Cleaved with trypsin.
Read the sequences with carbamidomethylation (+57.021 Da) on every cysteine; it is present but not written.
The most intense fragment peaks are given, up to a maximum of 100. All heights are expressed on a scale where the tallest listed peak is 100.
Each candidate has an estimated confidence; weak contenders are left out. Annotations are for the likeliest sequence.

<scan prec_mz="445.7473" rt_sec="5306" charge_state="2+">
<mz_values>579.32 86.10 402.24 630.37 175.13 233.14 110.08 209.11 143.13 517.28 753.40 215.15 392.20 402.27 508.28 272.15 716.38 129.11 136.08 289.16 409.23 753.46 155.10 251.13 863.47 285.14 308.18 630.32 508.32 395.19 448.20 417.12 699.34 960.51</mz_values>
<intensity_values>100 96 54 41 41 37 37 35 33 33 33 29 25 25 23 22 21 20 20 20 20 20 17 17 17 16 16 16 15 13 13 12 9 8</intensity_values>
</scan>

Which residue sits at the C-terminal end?
R, arginine.

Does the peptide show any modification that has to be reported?
Yes. Modification list: oxidation on M1.

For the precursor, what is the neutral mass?
889.480 Da. Working: subtract the proton mass 1.00728 from the m/z, then multiply by 2.

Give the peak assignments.
y2 = 289.16; y3 = 402.24; y4 = 517.28; y5 = 630.37; b6-NH3 = 699.34

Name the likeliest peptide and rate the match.
1. M(+15.99)LLDINR [98%]

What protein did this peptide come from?
Cytochrome c oxidase accessory protein CcoG (ccoG, A0AAW9KPD9, Helicobacter pylori), residues 341 to 347 (other genes whose proteins hold it: 17).